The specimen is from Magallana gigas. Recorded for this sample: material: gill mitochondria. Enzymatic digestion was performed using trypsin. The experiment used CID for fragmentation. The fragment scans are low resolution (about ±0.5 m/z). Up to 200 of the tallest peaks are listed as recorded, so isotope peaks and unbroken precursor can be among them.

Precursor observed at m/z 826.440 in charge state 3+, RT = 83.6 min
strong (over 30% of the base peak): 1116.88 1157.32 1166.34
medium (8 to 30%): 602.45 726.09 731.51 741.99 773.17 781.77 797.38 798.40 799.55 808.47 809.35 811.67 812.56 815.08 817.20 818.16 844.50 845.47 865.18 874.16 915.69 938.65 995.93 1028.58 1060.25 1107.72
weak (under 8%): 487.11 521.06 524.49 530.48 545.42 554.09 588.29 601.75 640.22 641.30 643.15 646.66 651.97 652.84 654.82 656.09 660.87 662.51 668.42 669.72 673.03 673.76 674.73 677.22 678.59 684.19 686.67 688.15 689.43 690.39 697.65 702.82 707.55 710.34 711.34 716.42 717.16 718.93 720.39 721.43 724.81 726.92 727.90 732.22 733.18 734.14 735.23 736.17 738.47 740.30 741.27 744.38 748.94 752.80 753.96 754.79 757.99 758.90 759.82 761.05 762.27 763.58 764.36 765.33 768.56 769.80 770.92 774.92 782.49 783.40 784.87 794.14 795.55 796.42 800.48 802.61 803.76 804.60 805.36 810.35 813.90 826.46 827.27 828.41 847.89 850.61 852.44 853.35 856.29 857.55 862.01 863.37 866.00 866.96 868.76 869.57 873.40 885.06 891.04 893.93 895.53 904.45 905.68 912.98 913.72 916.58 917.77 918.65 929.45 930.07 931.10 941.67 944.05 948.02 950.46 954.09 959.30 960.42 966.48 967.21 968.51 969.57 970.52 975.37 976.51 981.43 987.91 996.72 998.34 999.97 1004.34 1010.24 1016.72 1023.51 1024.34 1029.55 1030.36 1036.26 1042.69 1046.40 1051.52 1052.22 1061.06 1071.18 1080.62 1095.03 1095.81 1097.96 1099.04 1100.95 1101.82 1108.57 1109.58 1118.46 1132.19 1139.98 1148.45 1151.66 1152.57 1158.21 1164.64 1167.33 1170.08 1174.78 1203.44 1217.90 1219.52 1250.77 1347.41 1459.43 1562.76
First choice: EKWNTSNVLFTEIAIEDQLVK
Assignment confidence: 99%
Calculated monoisotopic mass: 2476.2850 Da
Bonds covered: 10 of 20
Measured neutral mass: 2476.298 Da
Order not fixed by the main ion series: E1-F10, T11-E12
Peak assignments: 1166.34 = b20²⁺; 1157.32 = b20-H2O²⁺; 1116.88 = b19²⁺; 808.47 = b14-H2O²⁺; 731.51 = y6; 938.65 = b16²⁺; 874.16 = b15²⁺; 844.50 = y7; 915.69 = y8; 865.18 = b15-H2O²⁺; 1028.58 = y9; 781.77 = b13²⁺; 1060.25 = b18²⁺; 773.17 = b13-H2O²⁺; 602.45 = y5; 995.93 = b17²⁺; 1107.72 = b19-H2O²⁺; 845.47 = y7 M+1; 1029.55 = y9 M+1; 916.58 = y8 M+1; 1219.52 = b10